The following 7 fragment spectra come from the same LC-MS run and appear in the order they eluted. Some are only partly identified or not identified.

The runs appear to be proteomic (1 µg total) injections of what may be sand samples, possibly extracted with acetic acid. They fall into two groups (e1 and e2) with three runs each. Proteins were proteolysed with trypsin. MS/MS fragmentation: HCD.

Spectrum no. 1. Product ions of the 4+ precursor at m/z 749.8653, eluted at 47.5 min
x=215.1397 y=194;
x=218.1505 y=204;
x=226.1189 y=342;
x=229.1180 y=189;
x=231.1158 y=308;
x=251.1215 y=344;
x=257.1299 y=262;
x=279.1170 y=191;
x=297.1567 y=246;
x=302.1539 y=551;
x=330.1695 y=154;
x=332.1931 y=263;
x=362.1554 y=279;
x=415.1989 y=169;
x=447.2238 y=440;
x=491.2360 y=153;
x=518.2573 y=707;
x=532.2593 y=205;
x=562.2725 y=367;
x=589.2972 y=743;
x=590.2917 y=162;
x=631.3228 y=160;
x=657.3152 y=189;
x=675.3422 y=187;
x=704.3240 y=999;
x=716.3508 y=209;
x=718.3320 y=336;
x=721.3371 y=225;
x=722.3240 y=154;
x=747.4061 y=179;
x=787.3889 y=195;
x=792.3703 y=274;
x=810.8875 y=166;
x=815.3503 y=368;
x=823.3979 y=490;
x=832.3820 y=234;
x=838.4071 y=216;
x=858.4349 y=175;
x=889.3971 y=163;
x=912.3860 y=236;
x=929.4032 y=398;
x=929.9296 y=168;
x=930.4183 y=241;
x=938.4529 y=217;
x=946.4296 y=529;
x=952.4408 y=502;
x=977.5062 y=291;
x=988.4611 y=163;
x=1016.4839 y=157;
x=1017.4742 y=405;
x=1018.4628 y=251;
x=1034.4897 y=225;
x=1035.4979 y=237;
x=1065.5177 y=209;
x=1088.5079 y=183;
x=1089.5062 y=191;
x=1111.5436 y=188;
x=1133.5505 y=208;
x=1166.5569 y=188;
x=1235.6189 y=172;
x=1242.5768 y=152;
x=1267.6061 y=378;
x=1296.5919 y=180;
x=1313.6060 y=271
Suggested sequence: AVMFTVEITEPHQQAPGAAANQDAADNAK via the M+1 peak [0.90]
Explained intensity: 56%; Backbone bonds with an ion: 12 of 28
Interpreted peaks: 218.1505 (y2), 332.1931 (y3), 447.2238 (y4), 518.2573 (y5), 589.2972 (y6), 704.3240 (y7), 832.3820 (y8), 946.4296 (y9), 1017.4742 (y10), 1088.5079 (y11), 1313.6060 (y14), 657.3152 (y14^2+), 302.1539 (b3), 251.1215 (y5-NH3^2+), 815.3503 (y8-NH3), 929.4032 (y9-NH3), 1296.5919 (y14-NH3), 532.2593 (b5-H2O), 631.3228 (b6-H2O), 1016.4839 (b20-H2O^2+), 215.1397 (internal IT), 226.1189 (internal APG), 229.1180 (internal VE), 231.1158 (internal VM), 279.1170 (internal MF), 297.1567 (internal QAP), 330.1695 (internal TVE), 491.2360 (internal PHQQ), 562.2725 (internal PHQQA), 1089.5062 (y11 isotope)

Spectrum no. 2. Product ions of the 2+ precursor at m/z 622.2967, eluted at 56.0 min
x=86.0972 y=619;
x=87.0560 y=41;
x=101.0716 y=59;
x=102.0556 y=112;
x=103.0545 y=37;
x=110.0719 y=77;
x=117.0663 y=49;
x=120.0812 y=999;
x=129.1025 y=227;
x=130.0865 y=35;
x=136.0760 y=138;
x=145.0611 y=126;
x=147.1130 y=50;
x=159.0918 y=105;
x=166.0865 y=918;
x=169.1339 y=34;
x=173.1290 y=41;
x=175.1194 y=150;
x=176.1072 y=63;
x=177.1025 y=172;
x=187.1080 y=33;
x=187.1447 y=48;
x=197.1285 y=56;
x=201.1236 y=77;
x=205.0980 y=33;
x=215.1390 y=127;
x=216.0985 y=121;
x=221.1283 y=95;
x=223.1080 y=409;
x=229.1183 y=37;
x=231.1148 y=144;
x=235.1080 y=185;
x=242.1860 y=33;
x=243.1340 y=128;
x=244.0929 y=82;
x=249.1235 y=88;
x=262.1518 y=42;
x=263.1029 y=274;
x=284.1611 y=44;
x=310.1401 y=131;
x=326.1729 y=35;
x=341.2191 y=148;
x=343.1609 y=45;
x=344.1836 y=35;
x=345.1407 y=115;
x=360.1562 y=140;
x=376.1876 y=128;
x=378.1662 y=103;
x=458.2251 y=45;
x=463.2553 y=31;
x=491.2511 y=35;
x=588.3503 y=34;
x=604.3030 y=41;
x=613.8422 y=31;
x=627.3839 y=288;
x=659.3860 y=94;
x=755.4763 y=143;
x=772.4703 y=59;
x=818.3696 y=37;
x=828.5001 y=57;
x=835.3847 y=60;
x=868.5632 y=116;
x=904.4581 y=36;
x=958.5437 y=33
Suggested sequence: FTEITNEVSGF [0.99]
Explained intensity: 63%; Backbone bonds with an ion: 7 of 10
Interpreted peaks: 166.0865 (y1), 223.1080 (y2), 310.1401 (y3), 249.1235 (b2), 378.1662 (b3), 491.2511 (b4), 835.3847 (b7), 205.0980 (y2-H2O), 231.1148 (b2-H2O), 360.1562 (b3-H2O), 221.1283 (a2), 463.2553 (a4), 117.0663 (internal SG-CO), 145.0611 (internal SG), 187.1080 (internal VS), 187.1447 (internal IT-CO), 197.1285 (internal IT-H2O), 201.1236 (internal EV-CO), 215.1390 (internal IT), 216.0985 (internal TN), 229.1183 (internal EV), 243.1340 (internal EI), 244.0929 (internal NE), 326.1729 (internal TEI-H2O), 343.1609 (internal NEV), 344.1836 (internal TEI), 345.1407 (internal TNE), 458.2251 (internal EITN), 86.0972 (imm. L/I), 87.0560 (imm. N), 102.0556 (imm. E), 120.0812 (imm. F)

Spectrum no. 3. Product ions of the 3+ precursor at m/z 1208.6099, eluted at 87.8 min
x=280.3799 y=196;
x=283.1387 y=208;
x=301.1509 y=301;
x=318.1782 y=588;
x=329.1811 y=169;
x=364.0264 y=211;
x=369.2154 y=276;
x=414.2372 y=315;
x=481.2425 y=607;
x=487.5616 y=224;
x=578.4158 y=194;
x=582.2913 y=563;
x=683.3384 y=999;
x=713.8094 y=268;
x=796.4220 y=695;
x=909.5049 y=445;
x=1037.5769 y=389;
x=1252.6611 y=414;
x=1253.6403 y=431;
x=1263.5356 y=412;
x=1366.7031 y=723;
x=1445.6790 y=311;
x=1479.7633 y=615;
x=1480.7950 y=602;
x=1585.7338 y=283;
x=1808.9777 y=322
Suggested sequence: QTAIFGGDSTDSTYIGSLSQILNSQQILTTYGNK via the M+2 peak [0.90]
Explained intensity: 60%; Backbone bonds with an ion: 11 of 33
Interpreted peaks: 318.1782 (y3), 481.2425 (y4), 582.2913 (y5), 683.3384 (y6), 796.4220 (y7), 909.5049 (y8), 1037.5769 (y9), 1252.6611 (y11), 1366.7031 (y12), 301.1509 (b3), 414.2372 (b4), 283.1387 (b3-H2O), 329.1811 (internal LSQ)

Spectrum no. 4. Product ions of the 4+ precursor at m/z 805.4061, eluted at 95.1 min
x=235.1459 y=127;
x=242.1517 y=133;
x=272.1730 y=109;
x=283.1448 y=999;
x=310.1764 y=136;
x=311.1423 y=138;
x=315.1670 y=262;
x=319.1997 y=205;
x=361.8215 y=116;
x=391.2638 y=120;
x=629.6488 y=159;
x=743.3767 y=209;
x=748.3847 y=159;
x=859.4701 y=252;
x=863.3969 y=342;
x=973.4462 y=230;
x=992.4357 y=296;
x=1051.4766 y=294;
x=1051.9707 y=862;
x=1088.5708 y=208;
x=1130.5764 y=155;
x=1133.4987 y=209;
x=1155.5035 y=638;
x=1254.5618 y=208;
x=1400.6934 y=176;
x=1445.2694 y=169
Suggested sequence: VSQIQAEIIAHGPVEAAFTVYEDFYQYK via the M+2 peak [0.60]
Interpreted peaks: 310.1764 (y2), 863.3969 (y6), 992.4357 (y7), 1155.5035 (y8), 1254.5618 (y9), 315.1670 (b3)

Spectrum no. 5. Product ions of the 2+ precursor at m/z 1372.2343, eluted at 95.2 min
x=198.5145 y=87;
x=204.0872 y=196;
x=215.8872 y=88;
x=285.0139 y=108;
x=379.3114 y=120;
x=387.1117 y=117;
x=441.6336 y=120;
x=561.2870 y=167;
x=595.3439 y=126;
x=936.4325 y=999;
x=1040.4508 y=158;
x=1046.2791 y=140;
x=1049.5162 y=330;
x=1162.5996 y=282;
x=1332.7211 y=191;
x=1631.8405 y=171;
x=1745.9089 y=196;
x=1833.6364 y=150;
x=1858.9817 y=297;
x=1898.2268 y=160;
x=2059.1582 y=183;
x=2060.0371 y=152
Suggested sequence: LVGEDGLTVLLN[+0.9840]NAGILLPYDVEGEK via the M+1 peak [0.50]; else LVGEDGLTVLLNN[+0.9840]AGILLPYDVEGEK via the M+1 peak [0.40]
Interpreted peaks (best match): 561.2870 (y5), 936.4325 (y8), 1049.5162 (y9), 1162.5996 (y10), 1745.9089 (y16), 1858.9817 (y17)

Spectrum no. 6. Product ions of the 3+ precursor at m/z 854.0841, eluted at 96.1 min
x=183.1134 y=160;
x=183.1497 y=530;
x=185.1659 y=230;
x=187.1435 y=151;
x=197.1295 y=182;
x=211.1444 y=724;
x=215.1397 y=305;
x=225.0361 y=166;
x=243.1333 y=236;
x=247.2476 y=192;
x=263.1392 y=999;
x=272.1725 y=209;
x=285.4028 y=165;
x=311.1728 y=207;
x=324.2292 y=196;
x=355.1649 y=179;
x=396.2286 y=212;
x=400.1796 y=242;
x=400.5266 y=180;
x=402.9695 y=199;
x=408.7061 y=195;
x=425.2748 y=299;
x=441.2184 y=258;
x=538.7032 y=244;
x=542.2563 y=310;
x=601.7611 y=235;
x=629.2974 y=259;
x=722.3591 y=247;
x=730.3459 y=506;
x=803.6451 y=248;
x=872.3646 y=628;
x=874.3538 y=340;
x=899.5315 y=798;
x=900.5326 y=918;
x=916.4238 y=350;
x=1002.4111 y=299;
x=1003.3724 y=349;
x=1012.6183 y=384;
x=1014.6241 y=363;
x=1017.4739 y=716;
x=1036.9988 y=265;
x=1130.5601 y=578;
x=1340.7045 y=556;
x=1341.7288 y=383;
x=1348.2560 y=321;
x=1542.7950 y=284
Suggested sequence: DPVNC[+57.0215]ASQFVTPLITWTSTYMK via the M+1 peak [0.90]
Explained intensity: 30%; Backbone bonds with an ion: 8 of 21
Interpreted peaks: 441.2184 (y3), 629.2974 (y5), 730.3459 (y6), 916.4238 (y7), 1017.4739 (y8), 1130.5601 (y9), 1340.7045 (y11), 872.3646 (b8), 1002.4111 (b9-NH3), 311.1728 (internal PVN), 324.2292 (internal PLI), 425.2748 (internal TPLI)

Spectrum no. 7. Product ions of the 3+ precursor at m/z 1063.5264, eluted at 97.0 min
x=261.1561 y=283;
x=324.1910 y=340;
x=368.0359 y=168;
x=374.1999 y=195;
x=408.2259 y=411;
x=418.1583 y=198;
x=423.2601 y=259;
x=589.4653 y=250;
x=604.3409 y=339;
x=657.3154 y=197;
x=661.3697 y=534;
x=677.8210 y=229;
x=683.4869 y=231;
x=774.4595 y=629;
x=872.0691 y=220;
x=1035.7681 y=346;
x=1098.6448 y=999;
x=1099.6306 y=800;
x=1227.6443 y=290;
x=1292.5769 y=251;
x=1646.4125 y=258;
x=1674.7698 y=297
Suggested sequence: VTGSTGDLFGDGMAIWYTSEPNILGPVFGGK via the M+2 peak [0.60]
Interpreted peaks: 261.1561 (y3), 408.2259 (y4), 604.3409 (y6), 661.3697 (y7), 774.4595 (y8), 1098.6448 (y11)